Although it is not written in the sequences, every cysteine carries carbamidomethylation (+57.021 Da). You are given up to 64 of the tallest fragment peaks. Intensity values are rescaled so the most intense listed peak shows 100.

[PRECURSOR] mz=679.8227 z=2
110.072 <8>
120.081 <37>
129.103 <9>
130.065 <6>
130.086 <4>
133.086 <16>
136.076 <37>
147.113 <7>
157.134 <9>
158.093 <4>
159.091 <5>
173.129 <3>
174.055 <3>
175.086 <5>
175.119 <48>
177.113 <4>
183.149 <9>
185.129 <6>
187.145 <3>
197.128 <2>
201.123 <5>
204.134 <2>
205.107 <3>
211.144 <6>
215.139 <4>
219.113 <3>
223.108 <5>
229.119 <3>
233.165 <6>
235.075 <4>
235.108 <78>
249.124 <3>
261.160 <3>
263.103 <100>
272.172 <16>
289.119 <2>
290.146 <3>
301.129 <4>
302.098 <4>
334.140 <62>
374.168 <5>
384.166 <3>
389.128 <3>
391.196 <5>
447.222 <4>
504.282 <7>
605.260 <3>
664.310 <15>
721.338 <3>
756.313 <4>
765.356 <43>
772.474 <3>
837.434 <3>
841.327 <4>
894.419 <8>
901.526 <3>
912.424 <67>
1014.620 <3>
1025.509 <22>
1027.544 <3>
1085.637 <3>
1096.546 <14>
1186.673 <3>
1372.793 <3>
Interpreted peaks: 175.119 [y1 +R]; 290.146 [y2 +D]; 391.196 [y3 +T]; 504.282 [y4 +L]; 664.310 [y5 +C]; 765.356 [y6 +T]; 912.424 [y7 +F]; 1025.509 [y8 +L]; 1096.546 [y9 +A]; 263.103 [b2 +DF]; 334.140 [b3 +A]; 447.222 [b4 +L]; 158.093 [y1-NH3]; 374.168 [y3-NH3]; 894.419 [y7-H2O]; 235.108 [a2]; 157.134 [internal-AL-CO]; 185.129 [internal-AL]; 187.145 [internal-LT-CO]; 197.128 [internal-LT-H2O]; 215.139 [internal-LT]; 219.113 [internal-FA]; 233.165 [internal-LF-CO]; 249.124 [internal-FT]; 261.160 [internal-LF]; 120.081 [Imm-F]
Assignment: DFALFTCLTDR
Certainty: 0.99
Modified residues: only the fixed ones
Molecular formula: C60H91N15O19S
Calculated mass: 1357.6336 Da
Mass error: -2.1 ppm
Matched intensity: 72%
Bond coverage: 9 of 10
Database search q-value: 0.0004
Protein: Solute carrier family 35 member F5 (LOC118266002, A0A9R0CZW8)
Protein positions: 429-439
Protein's organism: Spodoptera frugiperda
Measured neutral mass: 1357.631 Da
Residues the ladder does not order: D1-F2

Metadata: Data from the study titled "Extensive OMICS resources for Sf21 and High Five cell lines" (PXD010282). Species in the dataset: Spodoptera frugiperda and Trichoplusia ni. Experimental condition: strain: Sf21; material: cells; extract: tryptic peptides, high pH reversed-phase prefractionated; method: MaxQuant Andromeda peak list, HCD FTMS. The digest was prepared with trypsin. Multiply charged fragments may be listed at their singly charged m/z, since the data were charge-deconvoluted.